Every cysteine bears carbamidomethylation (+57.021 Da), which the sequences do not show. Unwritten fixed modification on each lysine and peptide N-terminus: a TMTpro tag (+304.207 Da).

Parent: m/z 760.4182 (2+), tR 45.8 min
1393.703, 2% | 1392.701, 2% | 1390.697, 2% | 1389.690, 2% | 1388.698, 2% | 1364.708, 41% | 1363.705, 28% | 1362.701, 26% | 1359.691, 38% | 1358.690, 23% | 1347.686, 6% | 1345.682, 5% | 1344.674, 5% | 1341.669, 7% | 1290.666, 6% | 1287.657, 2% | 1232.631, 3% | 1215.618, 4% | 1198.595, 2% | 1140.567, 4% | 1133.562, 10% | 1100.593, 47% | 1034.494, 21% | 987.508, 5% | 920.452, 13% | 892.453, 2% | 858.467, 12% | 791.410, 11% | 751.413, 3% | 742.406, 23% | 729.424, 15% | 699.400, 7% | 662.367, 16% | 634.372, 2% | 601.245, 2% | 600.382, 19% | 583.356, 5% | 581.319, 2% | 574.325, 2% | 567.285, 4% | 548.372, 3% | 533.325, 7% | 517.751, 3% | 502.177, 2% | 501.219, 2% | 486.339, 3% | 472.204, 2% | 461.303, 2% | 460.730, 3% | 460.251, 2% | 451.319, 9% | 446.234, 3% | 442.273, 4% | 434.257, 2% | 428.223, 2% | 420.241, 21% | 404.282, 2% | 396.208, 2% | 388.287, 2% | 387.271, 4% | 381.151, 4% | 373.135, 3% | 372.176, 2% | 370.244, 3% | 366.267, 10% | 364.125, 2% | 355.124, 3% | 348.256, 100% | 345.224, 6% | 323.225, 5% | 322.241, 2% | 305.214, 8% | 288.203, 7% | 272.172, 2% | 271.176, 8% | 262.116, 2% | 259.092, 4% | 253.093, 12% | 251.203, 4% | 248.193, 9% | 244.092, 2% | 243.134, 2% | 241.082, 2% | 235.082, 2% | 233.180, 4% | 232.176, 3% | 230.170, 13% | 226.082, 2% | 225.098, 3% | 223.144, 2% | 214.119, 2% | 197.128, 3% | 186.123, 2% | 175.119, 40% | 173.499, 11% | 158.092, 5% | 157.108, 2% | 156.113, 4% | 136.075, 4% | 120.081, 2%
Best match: DLEEENVVLR
Confidence: 99%
Molecular formula: C59[13C]7H111N15[15N]2O23
Monoisotopic mass: 1518.8214 Da
Intensity explained: 37%
Protein match: Trafficking kinesin protein 1 (Trak1, A0A8I6AI05)
Precursor neutral mass: 1518.822 Da
Residues whose order the peaks leave open: none
Peak annotations: {"y1": 175.119, "y2": 288.203, "y3": 387.271, "y4": 486.339, "y5": 600.382, "y6": 729.424, "y7": 858.467, "y8": 987.508, "y9": 1100.593, "b1": 420.241, "b2": 533.325, "b3": 662.367, "b4": 791.410, "b5": 920.452, "b6": 1034.494, "b7": 1133.562, "b8": 1232.631, "y1-18": 157.108, "y1-17": 158.092, "y2-17": 271.176, "y3-17": 370.244, "y5-17": 583.356, "a3": 634.372, "a5": 892.453, "precursor-18(2+)": 751.413, "int(EEN-18)": 355.124, "int(LEE)": 372.176, "int(EEN)": 373.135, "int(EENV)": 472.204, "int(LEEE)": 501.219, "int(EEEN)": 502.177, "intact tag": 305.214}

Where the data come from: Organism: Rattus norvegicus. Recorded for this sample: material: whole brain. The enzyme used for digestion was trypsin. The measurements used Orbitrap Fusion as the mass spectrometer and HCD for fragmentation.